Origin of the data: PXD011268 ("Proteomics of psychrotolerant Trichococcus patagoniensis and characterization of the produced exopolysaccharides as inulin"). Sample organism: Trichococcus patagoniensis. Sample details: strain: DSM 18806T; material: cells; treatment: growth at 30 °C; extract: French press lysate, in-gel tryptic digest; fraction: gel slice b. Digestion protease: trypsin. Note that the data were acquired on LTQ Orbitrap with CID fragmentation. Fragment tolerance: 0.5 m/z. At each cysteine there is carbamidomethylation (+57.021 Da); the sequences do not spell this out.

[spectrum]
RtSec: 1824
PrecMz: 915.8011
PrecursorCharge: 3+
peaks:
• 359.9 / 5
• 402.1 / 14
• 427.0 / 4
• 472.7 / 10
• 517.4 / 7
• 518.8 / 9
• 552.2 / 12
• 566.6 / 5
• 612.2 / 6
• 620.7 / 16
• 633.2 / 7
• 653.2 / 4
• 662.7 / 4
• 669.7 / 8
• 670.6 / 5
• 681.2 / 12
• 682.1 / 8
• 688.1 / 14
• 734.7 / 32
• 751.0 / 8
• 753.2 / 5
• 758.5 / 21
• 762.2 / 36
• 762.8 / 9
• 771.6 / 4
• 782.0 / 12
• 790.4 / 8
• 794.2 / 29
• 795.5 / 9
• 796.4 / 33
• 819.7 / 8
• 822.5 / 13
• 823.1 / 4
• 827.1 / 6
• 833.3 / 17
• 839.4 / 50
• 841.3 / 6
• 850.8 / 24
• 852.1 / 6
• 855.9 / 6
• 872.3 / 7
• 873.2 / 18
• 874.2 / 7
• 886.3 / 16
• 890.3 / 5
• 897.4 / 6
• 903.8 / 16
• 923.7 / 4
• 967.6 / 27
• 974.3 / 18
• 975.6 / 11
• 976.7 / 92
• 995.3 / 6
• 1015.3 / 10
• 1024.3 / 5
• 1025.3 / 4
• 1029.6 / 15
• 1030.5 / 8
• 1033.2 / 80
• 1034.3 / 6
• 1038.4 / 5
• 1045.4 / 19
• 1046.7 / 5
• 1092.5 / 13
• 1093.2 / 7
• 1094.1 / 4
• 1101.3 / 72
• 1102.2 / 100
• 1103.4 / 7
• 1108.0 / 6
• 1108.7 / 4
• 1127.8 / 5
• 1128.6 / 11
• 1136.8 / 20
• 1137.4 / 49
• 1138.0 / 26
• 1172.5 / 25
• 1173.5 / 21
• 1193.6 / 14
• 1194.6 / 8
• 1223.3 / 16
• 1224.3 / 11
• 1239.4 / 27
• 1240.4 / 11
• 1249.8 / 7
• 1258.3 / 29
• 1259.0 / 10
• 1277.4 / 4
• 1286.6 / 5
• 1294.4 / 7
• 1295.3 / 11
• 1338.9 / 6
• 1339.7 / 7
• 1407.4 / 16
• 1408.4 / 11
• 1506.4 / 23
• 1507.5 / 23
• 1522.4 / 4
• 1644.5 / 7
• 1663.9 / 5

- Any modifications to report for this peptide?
  The answer is no.

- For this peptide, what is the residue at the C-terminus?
  Arginine (R).

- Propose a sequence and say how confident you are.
  1) MVEIAHLENADAIVHGATGKGNDQVR [0.99]

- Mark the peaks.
  359.9: b3+ | 402.1: y3+ | 612.2: b11++ | 669.7: y13++ | 681.2: b6+ | 688.1: y6+ | 734.7: y21+++ | 758.5: y22+++ | 762.2: y15++ | 782.0: b23+++ | 794.2: b7+ | 822.5: b15++ | 850.8: b16++ | 873.2: y8+ | 874.2: y8+ 13C | 886.3: b17++ | 974.3: y9+ | 976.7: y19++ | 1029.6: b20++ | 1033.2: y20++ | 1045.4: y10+ | 1092.5: y21-H2O++ | 1101.3: y21++ | 1102.2: y11+ | 1103.4: y11+ 13C | 1127.8: y22-H2O++ | 1137.4: y22++ | 1172.5: b23++ | 1193.6: y23++ | 1223.3: b11+ | 1224.3: b11+ 13C | 1239.4: y12+ | 1240.4: y12+ 13C | 1258.3: y24++ | 1294.4: b12+ | 1407.4: b13+ | 1408.4: b13+ 13C

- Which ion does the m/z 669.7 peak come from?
  That's y13++ at m/z 669.7, in other words the last 13 residues (VHGATGKGNDQVR), charge 2+.

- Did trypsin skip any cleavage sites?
  1, located after K20.

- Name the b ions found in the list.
  b3, b6, b7, b11, b12, b13, b15, b16, b17, b20 and b23.